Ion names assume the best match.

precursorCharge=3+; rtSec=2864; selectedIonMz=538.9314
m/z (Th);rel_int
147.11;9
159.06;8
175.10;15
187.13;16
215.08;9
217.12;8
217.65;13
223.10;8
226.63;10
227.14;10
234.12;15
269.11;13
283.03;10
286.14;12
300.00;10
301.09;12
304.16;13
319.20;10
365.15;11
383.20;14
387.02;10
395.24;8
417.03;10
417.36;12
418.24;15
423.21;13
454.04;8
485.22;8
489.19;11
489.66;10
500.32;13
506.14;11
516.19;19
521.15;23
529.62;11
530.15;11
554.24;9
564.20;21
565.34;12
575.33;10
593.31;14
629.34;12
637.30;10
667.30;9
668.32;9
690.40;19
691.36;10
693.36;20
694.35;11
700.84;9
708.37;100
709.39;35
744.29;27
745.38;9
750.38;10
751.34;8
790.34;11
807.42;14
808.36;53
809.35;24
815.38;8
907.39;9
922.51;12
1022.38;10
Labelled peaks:
175.10 y1
304.16 y2
417.36 y3
564.20 y4
693.36 y5
808.36 y6
907.39 y7
1022.38 y8
286.14 b2
383.20 b3
593.31 b5
708.37 b6
807.42 b7
922.51 b8
269.11 b2-NH3
365.15 b3-H2O
575.33 b5-H2O
690.40 b6-H2O
395.24 b7-H2O++
691.36 b6-H2O M+1
694.35 y5 M+1
709.39 b6 M+1
809.35 y6 M+1
Sequence: ERPPLDVDEM[Oxidation]LER (0.99)
Modified residues: oxidation on M10 | Calculated mass: 1613.7719 Da | Intensity explained: 50% | Bond coverage: 10 of 12

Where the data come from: The biological material was derived from Homo sapiens. Sample details: clinical group: ovarian surgery patients. The enzyme used for digestion was trypsin. Spectra were recorded on Orbitrap Eclipse using HCD fragmentation. Expect fragment mass errors of up to 0.5 m/z.